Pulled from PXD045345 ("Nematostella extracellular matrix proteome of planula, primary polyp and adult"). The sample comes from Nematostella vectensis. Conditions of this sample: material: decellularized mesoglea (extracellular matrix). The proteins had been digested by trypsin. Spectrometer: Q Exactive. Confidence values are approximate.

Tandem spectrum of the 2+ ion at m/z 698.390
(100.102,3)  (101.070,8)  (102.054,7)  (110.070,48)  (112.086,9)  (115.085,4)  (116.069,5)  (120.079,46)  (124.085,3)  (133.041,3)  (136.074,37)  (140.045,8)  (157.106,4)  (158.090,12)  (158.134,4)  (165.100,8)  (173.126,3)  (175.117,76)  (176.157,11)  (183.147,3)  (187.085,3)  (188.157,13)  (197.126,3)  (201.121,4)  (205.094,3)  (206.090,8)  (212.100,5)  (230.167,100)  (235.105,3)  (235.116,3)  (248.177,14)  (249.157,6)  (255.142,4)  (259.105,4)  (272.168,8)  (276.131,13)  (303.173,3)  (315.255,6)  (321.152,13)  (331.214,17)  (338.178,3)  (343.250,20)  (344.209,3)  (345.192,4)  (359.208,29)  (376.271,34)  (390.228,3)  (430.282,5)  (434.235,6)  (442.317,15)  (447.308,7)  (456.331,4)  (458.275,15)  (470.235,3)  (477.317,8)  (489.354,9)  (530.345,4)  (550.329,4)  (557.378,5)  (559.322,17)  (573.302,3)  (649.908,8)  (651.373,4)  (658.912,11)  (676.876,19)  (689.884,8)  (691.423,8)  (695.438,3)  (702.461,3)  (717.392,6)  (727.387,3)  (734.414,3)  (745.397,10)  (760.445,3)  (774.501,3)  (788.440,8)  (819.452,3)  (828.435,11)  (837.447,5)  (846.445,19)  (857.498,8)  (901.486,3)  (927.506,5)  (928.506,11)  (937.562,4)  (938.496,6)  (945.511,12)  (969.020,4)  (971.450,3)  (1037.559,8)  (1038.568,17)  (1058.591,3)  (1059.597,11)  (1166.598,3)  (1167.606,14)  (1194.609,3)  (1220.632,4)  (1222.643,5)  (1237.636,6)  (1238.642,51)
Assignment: (tmt)-EVTWTVLYR
Confidence: 99%
Modifications: a TMT 6/10/11-plex tag on the N-terminus | Calculated monoisotopic mass: 1394.7761 Da | Explained intensity: 42% | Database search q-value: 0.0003 | Residues the ladder does not order: none
Annotated peaks: 175.117 y1+ +R | 338.178 y2+ +Y | 550.329 y4+ +VL | 651.373 y5+ +T | 837.447 y6+ +W | 938.496 y7+ +T | 1037.559 y8+ +V | 359.208 b1+ +(tmt)-E | 458.275 b2+ +V | 559.322 b3+ +T | 745.397 b4+ +W | 846.445 b5+ +T | 945.511 b6+ +V | 1058.591 b7+ +L | 157.106 y1-H2O+ | 158.090 y1-NH3+ | 321.152 y2-NH3+ | 434.235 y3-NH3+ | 727.387 b4-H2O+ | 828.435 b5-H2O+ | 927.506 b6-H2O+ | 331.214 a1+ | 430.282 a2+ | 102.054 E immonium | 112.086 R-NH3 immonium | 136.074 Y immonium | 230.167 tag ion